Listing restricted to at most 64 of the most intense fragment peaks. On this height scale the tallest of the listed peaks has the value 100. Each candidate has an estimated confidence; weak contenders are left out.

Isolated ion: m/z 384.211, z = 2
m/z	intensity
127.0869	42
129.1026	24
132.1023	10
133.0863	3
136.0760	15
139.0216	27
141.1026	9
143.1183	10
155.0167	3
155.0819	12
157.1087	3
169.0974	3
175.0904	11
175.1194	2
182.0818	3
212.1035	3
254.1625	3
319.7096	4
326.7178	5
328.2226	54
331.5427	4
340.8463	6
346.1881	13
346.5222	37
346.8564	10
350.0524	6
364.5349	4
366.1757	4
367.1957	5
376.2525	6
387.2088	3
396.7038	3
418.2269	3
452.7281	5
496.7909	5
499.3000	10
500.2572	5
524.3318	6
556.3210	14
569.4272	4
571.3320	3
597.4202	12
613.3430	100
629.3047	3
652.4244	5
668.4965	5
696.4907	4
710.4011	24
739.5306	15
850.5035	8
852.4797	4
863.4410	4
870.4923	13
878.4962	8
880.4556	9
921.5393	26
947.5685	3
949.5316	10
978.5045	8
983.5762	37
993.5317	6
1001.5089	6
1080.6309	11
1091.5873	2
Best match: GPGGPRNL (prob. 0.50); or GPGGPRGGL (prob. 0.35)
More than one sequence is compatible with the scan.
Precursor neutral mass: 766.407 Da
Ions assigned for the first candidate: 127.0869 -> a2; 132.1023 -> y1; 155.0819 -> b2; 212.1035 -> b3; 366.1757 -> b5; 499.3000 -> y4; 556.3210 -> y5; 613.3430 -> y6; 710.4011 -> y7

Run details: The sample derives from Homo sapiens. These peptides were analyzed without prior protease digestion. The instrument used was orbitrap.